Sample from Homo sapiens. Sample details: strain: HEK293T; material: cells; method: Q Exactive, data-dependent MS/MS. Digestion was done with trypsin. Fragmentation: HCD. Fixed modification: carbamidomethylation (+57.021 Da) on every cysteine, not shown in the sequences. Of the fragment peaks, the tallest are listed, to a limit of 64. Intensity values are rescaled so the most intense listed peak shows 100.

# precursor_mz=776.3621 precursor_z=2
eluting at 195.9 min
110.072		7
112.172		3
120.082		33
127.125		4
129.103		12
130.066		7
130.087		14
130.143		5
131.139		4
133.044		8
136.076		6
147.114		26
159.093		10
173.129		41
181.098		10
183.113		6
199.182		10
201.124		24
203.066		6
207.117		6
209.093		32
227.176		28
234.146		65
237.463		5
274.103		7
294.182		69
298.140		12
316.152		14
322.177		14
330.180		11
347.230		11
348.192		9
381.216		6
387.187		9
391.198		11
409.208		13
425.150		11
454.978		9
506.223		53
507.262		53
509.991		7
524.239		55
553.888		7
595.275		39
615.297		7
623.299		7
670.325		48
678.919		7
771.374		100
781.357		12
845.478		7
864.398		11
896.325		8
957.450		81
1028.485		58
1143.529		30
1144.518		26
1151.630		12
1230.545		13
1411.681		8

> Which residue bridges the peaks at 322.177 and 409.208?
A gap of 87.031 fits serine (S), residue mass 87.032.

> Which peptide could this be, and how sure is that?
1. (pyro)-QPLSDAWTYCISK (confidence 99%)

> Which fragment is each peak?
y(1)-H2O at 129.103 | y(1)-NH3 at 130.087 | Imm-C(cam) at 133.044 | Imm-Y at 136.076 | y(1) at 147.114 | Imm-W at 159.093 | internal-LS-CO at 173.129 | a(2) at 181.098 | internal-LS-H2O at 183.113 | internal-LS at 201.124 | internal-SD at 203.066 | b(2) at 209.093 | y(2) at 234.146 | internal-SDA at 274.103 | a(3) at 294.182 | internal-LSD-H2O at 298.140 | internal-LSD at 316.152 | b(3) at 322.177 | y(3) at 347.230 | a(4) at 381.216 | internal-LSDA at 387.187 | b(4)-H2O at 391.198 | b(4) at 409.208 | internal-TYC at 425.150 | b(5)-H2O at 506.223 | y(4) at 507.262 | b(5) at 524.239 | b(6) at 595.275 | y(5) at 670.325 | y(6) at 771.374 | b(7) at 781.357 | b(8)-H2O at 864.398 | y(7) at 957.450 | y(8) at 1028.485 | y(9) at 1143.529 | y(10) at 1230.545

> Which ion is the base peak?
At m/z 771.374 the ion is y(6), which denotes the last 6 residues (TYCISK), charge 1+.